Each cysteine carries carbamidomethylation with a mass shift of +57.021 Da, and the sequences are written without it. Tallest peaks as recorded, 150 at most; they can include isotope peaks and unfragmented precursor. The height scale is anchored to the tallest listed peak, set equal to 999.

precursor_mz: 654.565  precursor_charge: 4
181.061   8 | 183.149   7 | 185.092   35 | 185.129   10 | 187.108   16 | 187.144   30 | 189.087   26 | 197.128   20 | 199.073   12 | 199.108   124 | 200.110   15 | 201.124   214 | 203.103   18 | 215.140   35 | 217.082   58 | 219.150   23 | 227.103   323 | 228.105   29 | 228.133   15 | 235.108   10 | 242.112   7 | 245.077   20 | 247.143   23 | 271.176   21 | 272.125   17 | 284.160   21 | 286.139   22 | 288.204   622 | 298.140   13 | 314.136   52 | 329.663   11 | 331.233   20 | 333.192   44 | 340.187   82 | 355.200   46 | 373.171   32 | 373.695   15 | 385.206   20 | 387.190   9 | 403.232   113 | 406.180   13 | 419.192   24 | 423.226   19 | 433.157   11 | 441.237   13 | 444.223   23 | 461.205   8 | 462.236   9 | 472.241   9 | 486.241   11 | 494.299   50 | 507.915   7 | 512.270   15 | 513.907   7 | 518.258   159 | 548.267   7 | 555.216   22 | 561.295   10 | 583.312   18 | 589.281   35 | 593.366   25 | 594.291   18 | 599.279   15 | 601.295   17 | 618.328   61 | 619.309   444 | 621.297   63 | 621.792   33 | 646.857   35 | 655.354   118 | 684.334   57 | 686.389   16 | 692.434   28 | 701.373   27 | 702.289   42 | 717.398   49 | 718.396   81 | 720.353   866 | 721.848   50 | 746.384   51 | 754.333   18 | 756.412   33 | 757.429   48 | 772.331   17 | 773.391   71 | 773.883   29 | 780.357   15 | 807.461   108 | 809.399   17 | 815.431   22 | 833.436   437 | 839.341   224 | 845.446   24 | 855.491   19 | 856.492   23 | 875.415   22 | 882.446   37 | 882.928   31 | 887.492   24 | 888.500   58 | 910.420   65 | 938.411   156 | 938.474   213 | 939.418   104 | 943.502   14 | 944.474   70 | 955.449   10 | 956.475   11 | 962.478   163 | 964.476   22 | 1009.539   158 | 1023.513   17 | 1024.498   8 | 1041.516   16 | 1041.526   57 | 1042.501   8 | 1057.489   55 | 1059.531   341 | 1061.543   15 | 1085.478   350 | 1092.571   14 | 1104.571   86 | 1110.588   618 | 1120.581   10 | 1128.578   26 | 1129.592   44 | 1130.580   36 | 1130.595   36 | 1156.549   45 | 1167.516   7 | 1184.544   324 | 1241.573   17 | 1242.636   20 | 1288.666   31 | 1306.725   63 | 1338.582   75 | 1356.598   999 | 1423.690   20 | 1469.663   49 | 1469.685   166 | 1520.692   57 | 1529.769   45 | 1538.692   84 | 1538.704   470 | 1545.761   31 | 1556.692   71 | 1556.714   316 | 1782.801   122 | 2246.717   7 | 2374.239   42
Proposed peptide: DTSNHFHVFVGDLSPEITTDDIR
Estimated probability: 99%
Matched intensity: 69% | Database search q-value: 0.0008 | Order taken from the database: D1-T2, S3-H5, I22-R23
Assigned peaks: internal SP 185.092; internal IT-CO 187.144; a2 189.087; internal IT-H2O 197.128; b2-H2O 199.073; internal PE-CO 199.108; internal PE-CO 13C 200.110; internal LS 201.124; internal TT 203.103; internal IT 215.140; b2 217.082; internal VF-CO 219.150; internal PE 227.103; internal PE 13C 228.105; internal VF 247.143; y2-NH3 271.176; internal VGD 272.125; internal GDL 286.139; y2 288.204; internal SPE 314.136; internal PEI 340.187; internal GDLS 373.171; internal VGDL 385.206; y3 403.232; internal FVGD 419.192; internal TTDD 433.157; internal PEIT 441.237; y4 518.258; b5 555.216; y5-H2O 601.295; y5 619.309; b6 702.289; y6 720.353; y7-H2O 815.431; y7 833.436; b7 839.341; a8 910.420; b8 938.411; b8 13C 939.418; y8-H2O 944.474; y8 962.478; y9-H2O 1041.526; y9-NH3 1042.501; a9 1057.489; y9 1059.531; b9 1085.478; a10 1156.549; b10-NH3 1167.516; b10 1184.544; b11 1241.573; b12-H2O 1338.582; b12 1356.598; b13 1469.685; b14-H2O 1538.704; b14 1556.714; b16 1782.801

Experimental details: The material is from Danio rerio. Homogenized mandible tissue protein (200 µg) digested by FASP with LysC and trypsin, C18 desalted; nanoUPLC 180 min reversed-phase gradient on Q Exactive HF, positive ESI, Top15 data-dependent HCD. Sample conditions: material: regenerating mandible tissue. Protease: trypsin. These spectra were measured on Q Exactive HF. Fragment peaks have been charge-reduced to 1+ wherever their charge could be determined.